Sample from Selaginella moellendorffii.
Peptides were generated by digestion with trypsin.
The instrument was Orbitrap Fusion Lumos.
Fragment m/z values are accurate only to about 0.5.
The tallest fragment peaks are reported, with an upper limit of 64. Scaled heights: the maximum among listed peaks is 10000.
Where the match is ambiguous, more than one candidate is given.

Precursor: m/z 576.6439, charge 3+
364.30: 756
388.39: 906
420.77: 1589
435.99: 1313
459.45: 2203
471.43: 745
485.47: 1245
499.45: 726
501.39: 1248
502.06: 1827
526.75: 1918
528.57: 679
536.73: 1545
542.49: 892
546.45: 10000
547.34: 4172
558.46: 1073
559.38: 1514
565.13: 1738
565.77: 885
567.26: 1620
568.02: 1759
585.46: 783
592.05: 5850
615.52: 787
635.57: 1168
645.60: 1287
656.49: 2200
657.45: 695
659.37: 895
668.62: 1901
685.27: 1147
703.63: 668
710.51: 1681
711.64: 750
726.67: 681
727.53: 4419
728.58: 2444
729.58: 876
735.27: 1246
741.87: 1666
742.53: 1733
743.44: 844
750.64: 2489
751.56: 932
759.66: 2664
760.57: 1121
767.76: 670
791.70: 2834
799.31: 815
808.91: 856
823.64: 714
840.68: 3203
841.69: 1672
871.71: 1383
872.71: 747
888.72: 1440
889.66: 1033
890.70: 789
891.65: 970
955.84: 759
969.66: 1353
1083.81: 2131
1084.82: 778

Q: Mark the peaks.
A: y(3) = 388.39, y(4) = 459.45, y(5) = 546.45, y(6) = 645.60, y(7) = 759.66, y(8) = 888.72, y(9)²⁺ = 501.39, y(14)²⁺ = 750.64, b(4) = 471.43, b(5) = 585.46, b(6) = 656.49, b(7) = 727.53, b(7)²⁺ = 364.30, b(8) = 840.68, b(9) = 969.66, b(9)²⁺ = 485.47, b(10) = 1083.81, b(10)²⁺ = 542.49, b(11)²⁺ = 592.05, b(12)²⁺ = 635.57, b(14)²⁺ = 735.27, b(15)²⁺ = 791.70, y(7)-NH3 = 742.53, b(7)-NH3 = 710.51, b(8)-NH3 = 823.64, y(5) 13C = 547.34, b(6) 13C = 657.45, b(7)-NH3 13C = 711.64, b(7) 13C = 728.58, y(7)-NH3 13C = 743.44, y(7) 13C = 760.57, b(8) 13C = 841.69, y(8) 13C = 889.66, b(10) 13C = 1084.82

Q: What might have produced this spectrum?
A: IDELNAAIENVSAQLK
Estimated confidence: near certain

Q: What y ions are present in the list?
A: y3, y4, y5, y6, y7, y8, y9 and y14.

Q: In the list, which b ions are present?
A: b4, b5, b6, b7, b8, b9, b10, b11, b12, b14 and b15.

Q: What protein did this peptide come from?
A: Uncharacterized protein (SELMODRAFT_438138, D8QUC8), residues 141 to 156; it is shared, with other genes numbering 1.

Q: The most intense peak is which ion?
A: Identity of m/z 546.45: y(5) - the last 5 residues (SAQLK), charge 1+.